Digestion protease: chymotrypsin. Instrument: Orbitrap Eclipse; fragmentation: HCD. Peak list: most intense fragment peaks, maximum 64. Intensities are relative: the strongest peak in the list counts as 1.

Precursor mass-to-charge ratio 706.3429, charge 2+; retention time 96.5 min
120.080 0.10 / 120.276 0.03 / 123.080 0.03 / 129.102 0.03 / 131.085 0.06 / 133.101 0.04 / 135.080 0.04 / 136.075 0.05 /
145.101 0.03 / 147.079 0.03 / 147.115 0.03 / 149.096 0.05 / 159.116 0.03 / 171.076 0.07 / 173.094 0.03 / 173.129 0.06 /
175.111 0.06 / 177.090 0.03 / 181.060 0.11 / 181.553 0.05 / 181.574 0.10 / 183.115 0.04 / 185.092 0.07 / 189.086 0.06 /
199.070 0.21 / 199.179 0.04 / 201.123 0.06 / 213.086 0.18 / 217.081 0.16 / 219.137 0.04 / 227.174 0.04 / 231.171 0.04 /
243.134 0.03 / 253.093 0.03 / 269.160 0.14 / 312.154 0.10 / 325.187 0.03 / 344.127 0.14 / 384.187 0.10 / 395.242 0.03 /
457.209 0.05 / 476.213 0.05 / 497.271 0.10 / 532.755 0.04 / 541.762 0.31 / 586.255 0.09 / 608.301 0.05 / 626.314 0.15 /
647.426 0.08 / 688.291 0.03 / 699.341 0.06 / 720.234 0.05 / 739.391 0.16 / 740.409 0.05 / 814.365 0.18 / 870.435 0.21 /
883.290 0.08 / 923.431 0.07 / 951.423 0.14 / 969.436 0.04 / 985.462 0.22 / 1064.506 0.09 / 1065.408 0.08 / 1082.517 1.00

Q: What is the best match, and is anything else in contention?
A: ESIPDMLELDHL
P(correct): 99%

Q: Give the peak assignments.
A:
int(SI-CO) 173.129
int(PD-CO) 185.092
a2 189.086
b2-H2O 199.070
int(SI) 201.123
int(PD) 213.086
b2 217.081
int(LE) 243.134
int(DH) 253.093
y2 269.160
b3-H2O 312.154
int(PDM) 344.127
y3 384.187
int(IPDM) 457.209
y4 497.271
y9-H2O++ 532.755
y9++ 541.762
int(PDMLE) 586.255
y5-H2O 608.301
y5 626.314
int(PDMLEL) 699.341
y6 739.391
y7 870.435
y8 985.462
y9-H2O 1064.506
y9 1082.517

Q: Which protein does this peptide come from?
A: UTP--glucose-1-phosphate uridylyltransferase (UGP2, Q16851), residues 447 to 458.